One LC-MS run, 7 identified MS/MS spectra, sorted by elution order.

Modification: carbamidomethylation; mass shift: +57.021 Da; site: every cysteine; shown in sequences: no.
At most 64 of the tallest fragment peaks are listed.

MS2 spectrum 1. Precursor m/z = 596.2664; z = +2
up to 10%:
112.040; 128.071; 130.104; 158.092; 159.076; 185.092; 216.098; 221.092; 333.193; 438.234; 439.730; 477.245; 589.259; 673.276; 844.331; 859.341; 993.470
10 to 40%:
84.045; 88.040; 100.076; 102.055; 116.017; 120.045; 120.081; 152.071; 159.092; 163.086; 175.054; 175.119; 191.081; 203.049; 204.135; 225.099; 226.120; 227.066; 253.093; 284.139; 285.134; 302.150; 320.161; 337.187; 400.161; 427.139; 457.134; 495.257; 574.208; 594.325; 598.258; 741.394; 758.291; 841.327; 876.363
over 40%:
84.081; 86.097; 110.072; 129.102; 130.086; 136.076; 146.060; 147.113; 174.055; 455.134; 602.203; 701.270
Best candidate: (+42.01)-CDHFVGTWK, near certain
Explained intensity: 61%
Ions assigned:
147.11 → y1
333.19 → y2
203.05 → b1
455.13 → b3
602.20 → b4
701.27 → b5
758.29 → b6
859.34 → b7
129.10 → y1-H2O
130.09 → y1-NH3
841.33 → b7-H2O
175.05 → a1
427.14 → a3
574.21 → a4
673.28 → a5
159.08 → int. GT
225.10 → int. DH-CO
253.09 → int. DH
285.13 → int. HF
400.16 → int. DHF
84.08 → imm. K-NH3
88.04 → imm. D
110.07 → imm. H
120.08 → imm. F
159.09 → imm. W
130.10 → y1-H2O isotope

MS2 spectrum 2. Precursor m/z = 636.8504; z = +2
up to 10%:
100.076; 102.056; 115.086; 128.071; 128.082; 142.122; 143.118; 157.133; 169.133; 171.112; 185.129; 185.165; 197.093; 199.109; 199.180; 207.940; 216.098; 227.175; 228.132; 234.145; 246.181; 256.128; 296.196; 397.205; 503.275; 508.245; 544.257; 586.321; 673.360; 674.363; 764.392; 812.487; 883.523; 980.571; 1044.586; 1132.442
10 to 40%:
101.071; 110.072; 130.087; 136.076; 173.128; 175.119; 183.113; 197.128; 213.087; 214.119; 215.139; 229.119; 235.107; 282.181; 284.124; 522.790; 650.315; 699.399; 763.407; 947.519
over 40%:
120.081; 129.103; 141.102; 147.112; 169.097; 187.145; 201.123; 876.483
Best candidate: LDPALIM(+15.99)EQVK, near certain
Explained intensity: 42%
Ions assigned:
147.11 → y1
246.18 → y2
503.28 → y4
650.32 → y5
763.41 → y6
876.48 → y7
947.52 → y8
522.79 → y9++
229.12 → b2
397.21 → b4
129.10 → y1-H2O
130.09 → y1-NH3
586.32 → y5-CH4SO
699.40 → y6-CH4SO
812.49 → y7-CH4SO
883.52 → y8-CH4SO
980.57 → y9-CH4SO
201.12 → a2
282.18 → int. PAL
284.12 → int. DPA
101.07 → imm. Q
102.06 → imm. E

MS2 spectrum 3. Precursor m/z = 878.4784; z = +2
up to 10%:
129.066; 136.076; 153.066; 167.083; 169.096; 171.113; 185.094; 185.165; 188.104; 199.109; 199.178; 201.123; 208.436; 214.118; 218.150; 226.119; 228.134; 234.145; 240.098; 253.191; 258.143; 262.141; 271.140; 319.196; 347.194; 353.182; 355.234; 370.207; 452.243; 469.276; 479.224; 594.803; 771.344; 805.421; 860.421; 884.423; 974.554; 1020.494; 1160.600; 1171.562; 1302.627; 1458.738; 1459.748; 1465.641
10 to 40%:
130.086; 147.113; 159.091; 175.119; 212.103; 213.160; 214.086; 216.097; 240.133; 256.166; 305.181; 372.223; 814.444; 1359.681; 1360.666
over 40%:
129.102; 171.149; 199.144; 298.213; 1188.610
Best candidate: VVVVGNPANTNCLIASK, near certain
Explained intensity: 63%
Ions assigned:
147.11 → y1
234.15 → y2
305.18 → y3
805.42 → y7
1188.61 → y11
594.80 → y11++
1302.63 → y12
1359.68 → y13
1458.74 → y14
199.14 → b2
298.21 → b3
129.10 → y1-H2O
130.09 → y1-NH3
1171.56 → y11-NH3
171.15 → a2
169.10 → int. PA
188.10 → int. NT-CO
212.10 → int. NP
216.10 → int. NT
256.17 → int. VVG
271.14 → int. VGN
355.23 → int. VVVG
370.21 → int. VVGN
1459.75 → y14 isotope

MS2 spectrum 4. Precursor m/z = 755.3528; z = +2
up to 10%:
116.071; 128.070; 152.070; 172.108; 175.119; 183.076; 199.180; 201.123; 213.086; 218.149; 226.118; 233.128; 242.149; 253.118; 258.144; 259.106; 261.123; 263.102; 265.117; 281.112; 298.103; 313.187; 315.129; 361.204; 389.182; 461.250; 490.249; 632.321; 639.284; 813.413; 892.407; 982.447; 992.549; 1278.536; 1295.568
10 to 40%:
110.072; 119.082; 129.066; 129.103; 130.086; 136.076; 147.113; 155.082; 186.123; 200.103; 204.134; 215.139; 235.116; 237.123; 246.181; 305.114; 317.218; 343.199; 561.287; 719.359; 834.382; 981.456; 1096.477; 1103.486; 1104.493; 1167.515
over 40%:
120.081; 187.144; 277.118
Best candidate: TLQADFDSAAEDVK, very likely
Explained intensity: 57%
Ions assigned:
147.11 → y1
246.18 → y2
361.20 → y3
490.25 → y4
561.29 → y5
632.32 → y6
719.36 → y7
834.38 → y8
981.46 → y9
1096.48 → y10
1167.52 → y11
1295.57 → y12
215.14 → b2
343.20 → b3
129.10 → y1-H2O
130.09 → y1-NH3
1278.54 → y12-NH3
639.28 → y12-H2O++
187.14 → a2
172.11 → int. QA-CO
200.10 → int. QA
242.15 → int. LQ
263.10 → int. DF
313.19 → int. LQA
315.13 → int. QAD
120.08 → imm. F

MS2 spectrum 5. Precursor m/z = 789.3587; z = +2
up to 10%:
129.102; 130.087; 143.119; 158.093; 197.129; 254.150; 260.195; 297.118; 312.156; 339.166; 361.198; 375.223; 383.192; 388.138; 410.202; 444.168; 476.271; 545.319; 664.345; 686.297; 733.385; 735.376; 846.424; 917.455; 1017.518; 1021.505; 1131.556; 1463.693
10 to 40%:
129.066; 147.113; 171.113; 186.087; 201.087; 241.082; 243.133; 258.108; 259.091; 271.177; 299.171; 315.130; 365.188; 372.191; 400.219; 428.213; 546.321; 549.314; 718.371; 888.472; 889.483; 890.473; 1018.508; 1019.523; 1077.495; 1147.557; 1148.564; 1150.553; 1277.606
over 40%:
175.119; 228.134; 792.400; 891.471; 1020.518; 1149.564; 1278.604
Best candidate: (-17.03)-QFLECAQNQTDLK, very likely
Explained intensity: 10%
Ions assigned:
147.11 → y1
260.20 → y2
375.22 → y3
476.27 → y4
718.37 → y6
846.42 → y7
917.46 → y8
1077.50 → y9
372.19 → b3
129.10 → y1-H2O
130.09 → y1-NH3

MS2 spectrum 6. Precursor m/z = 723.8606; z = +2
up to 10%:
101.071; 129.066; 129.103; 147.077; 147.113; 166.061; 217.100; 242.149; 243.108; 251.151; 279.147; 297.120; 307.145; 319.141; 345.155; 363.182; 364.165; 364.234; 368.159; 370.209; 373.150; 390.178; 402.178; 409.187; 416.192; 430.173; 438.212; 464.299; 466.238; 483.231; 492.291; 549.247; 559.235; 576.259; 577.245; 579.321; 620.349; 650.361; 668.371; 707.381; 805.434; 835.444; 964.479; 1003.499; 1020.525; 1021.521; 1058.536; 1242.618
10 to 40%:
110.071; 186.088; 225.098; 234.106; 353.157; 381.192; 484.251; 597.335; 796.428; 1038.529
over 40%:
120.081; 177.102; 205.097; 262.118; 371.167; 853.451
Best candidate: GFGFGQGAGALIHSQ, near certain
Explained intensity: 85%
Ions assigned:
147.08 → y1
234.11 → y2
371.17 → y3
484.25 → y4
597.34 → y5
668.37 → y6
796.43 → y8
853.45 → y9
1038.53 → y11
1242.62 → y13
205.10 → b2
262.12 → b3
409.19 → b4
129.07 → y1-H2O
353.16 → y3-H2O
466.24 → y4-H2O
579.32 → y5-H2O
650.36 → y6-H2O
707.38 → y7-H2O
835.44 → y9-H2O
964.48 → y10-NH3
1020.53 → y11-H2O
576.26 → b6-H2O
577.25 → b6-NH3
1058.54 → b12-H2O
177.10 → a2
381.19 → a4
186.09 → int. GQ
225.10 → int. HS
242.15 → int. GAL
243.11 → int. GQG
251.15 → int. IH
364.23 → int. LIH
390.18 → int. GFGQ
101.07 → imm. Q
110.07 → imm. H
120.08 → imm. F

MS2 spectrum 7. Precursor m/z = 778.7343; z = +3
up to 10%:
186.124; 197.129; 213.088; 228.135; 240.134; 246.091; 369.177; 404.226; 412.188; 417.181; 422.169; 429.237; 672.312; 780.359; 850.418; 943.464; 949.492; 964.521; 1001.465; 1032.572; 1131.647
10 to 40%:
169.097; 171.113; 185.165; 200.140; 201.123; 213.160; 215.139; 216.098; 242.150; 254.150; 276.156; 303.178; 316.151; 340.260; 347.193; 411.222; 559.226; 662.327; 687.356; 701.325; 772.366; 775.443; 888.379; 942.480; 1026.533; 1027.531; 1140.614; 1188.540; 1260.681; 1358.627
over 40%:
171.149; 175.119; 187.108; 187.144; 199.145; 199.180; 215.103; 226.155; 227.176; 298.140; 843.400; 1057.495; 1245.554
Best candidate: DVTIVDCGTIEVEKPFAIAKE, very likely
Explained intensity: 22%
Ions assigned:
276.16 → y2
347.19 → y3
775.44 → y7
1032.57 → y9
1131.65 → y10
1260.68 → y11
215.10 → b2
316.15 → b3
429.24 → b4
298.14 → b3-H2O
411.22 → b4-H2O
187.11 → a2
Apparently also in the isolation window: VVIGMDVAASEFYR/2 at m/z 778.89, with y1 175.12, b2 199.15, y5 701.33, y6 772.37, y7 843.40, y9 1057.50, y10 1188.54, y11 1245.55

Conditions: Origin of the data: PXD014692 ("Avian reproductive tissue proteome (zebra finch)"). Taxon: Taeniopygia guttata. Sample conditions: run type: fraction series; extract: RIPA buffer protein extract, SDS-PAGE in-gel tryptic digest. Protease for the digest: trypsin. Spectra were recorded on Q Exactive using HCD fragmentation.